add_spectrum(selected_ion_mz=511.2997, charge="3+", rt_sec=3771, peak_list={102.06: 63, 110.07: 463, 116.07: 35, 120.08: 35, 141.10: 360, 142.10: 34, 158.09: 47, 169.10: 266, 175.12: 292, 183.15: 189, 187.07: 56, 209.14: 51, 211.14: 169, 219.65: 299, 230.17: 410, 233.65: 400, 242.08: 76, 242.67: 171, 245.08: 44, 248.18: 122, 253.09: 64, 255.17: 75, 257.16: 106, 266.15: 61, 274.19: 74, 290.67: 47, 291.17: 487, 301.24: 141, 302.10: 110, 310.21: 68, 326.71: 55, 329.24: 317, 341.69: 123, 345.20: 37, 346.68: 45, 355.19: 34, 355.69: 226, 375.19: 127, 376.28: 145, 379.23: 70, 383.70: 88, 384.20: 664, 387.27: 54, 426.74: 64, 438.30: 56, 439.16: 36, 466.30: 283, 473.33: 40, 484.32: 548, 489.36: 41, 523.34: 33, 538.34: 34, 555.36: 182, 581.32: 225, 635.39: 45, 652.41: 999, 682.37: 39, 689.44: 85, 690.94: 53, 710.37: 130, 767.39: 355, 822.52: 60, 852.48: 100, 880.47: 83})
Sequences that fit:
- (tmt)-VHN(deam)EGLPAPIVR: 99%
Molecular formula: C66[13C]4H115N18[15N]O19
Monoisotopic mass: 1530.8721 Da
Bonds covered: 11 of 11
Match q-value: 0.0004
Protein: Ig-like domain-containing protein (A0A3Q1M3L6)
Protein positions: 229-240
Observed mass: 1530.877 Da
Ions assigned: imm E (102.06) | imm H (110.07) | int(PA-CO) (141.10) | y1-NH3 (158.09) | int(PA) (169.10) | y1 (175.12) | int(LP-CO) (183.15) | int(EG) (187.07) | int(LP) (211.14) | whole tag (230.17) | b2²⁺ (233.65) | y4²⁺ (242.67) | int(N(deam)E) (245.08) | int(HN(deam)) (253.09) | y2-NH3 (257.16) | int(PAP) (266.15) | y2 (274.19) | b3²⁺ (291.17) | a1 (301.24) | int(N(deam)EG) (302.10) | int(PIV) (310.21) | y6²⁺ (326.71) | b1 (329.24) | b4-H2O²⁺ (346.68) | b4²⁺ (355.69) | b5-H2O²⁺ (375.19) | int(LPAP) (379.23) | b5²⁺ (384.20) | y3 (387.27) | a2 (438.30) | int(HN(deam)EG) (439.16) | b2 (466.30) | y4 (484.32) | y5-NH3 (538.34) | y5 (555.36) | b3 (581.32) | y6-NH3 (635.39) | y6 (652.41) | a4 (682.37) | b4 (710.37) | b5 (767.39) | y8 (822.52) | a6 (852.48) | b6 (880.47)

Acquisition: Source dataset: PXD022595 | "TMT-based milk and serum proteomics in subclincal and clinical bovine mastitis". Sample origin: Bos taurus. Recorded for this sample: material: serum. Protease for the digest: trypsin. Mass spectrometer used: Q Exactive.